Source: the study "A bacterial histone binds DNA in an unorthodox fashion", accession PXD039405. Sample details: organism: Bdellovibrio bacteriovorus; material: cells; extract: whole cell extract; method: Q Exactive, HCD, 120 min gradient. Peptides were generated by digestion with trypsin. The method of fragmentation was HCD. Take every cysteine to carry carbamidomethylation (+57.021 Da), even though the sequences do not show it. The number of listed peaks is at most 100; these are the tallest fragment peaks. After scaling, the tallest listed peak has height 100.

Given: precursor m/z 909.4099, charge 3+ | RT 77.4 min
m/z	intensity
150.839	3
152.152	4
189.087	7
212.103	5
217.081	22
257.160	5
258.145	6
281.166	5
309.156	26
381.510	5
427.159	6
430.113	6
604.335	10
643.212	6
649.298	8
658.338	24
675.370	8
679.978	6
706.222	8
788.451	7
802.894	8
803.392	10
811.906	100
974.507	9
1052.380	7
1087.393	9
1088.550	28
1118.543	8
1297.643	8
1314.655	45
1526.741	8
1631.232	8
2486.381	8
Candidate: SEENNSQNSNPPNPENGEIASEIQK (probable, 90%)
Chemical formula: C109H172N34O48
Intensity explained: 80%
Backbone bonds with an ion: 8 of 24
Organism: Bdellovibrio bacteriovorus
Precursor neutral mass: 2725.208 Da
Peak annotations: 189.09 [a2] | 212.10 [internal NP] | 217.08 [b2] | 257.16 [y2-H2O] | 258.15 [y2-NH3] | 309.16 [internal NPP] | 604.34 [y5] | 649.30 [internal PPNPEN] | 658.34 [y6-NH3] | 675.37 [y6] | 788.45 [y7] | 802.89 [y15-H2O^2+] | 803.39 [y15-NH3^2+] | 811.91 [y15^2+] | 974.51 [y9] | 1087.39 [b10-NH3] | 1088.55 [y10] | 1297.64 [y12-NH3] | 1314.66 [y12]